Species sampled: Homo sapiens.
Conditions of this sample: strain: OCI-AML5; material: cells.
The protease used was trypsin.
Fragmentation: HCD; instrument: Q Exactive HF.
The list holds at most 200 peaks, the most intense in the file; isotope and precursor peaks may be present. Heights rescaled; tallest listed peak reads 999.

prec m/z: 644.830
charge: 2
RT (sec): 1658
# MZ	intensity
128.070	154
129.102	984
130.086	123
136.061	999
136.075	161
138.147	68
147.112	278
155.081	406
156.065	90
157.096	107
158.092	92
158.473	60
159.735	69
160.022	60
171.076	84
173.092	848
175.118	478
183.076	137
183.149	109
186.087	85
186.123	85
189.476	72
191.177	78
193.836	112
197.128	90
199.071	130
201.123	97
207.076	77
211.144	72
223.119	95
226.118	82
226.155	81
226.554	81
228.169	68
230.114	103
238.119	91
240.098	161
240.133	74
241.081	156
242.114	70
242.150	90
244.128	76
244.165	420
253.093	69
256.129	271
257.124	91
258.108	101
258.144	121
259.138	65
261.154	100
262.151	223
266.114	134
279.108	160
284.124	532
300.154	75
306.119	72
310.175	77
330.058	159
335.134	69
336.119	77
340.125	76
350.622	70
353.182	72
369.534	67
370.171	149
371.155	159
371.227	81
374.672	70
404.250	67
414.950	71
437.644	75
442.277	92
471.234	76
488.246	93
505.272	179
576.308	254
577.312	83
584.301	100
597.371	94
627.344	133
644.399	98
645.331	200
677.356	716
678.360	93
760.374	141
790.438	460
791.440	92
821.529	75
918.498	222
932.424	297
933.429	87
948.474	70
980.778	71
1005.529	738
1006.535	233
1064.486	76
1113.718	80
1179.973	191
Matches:
#1 (+26)-EQSQLTATQTR, 85%
Mods: an acetaldehyde adduct on the N-terminus | Share of listed intensity explained: 32% | Backbone bonds with an ion: 8 of 10 | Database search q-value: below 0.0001
Ions assigned: 128.07 = a1 | 156.07 = b1 | 158.09 = y1-NH3 | 175.12 = y1 | 256.13 = a2 | 259.14 = y2-NH3 | 266.11 = b2-H2O | 284.12 = b2 | 371.16 = b3 | 488.25 = y4-NH3 | 505.27 = y4 | 576.31 = y5 | 577.31 = y5 M+1 | 677.36 = y6 | 678.36 = y6 M+1 | 790.44 = y7 | 791.44 = y7 M+1 | 918.50 = y8 | 1005.53 = y9 | 1006.54 = y9 M+1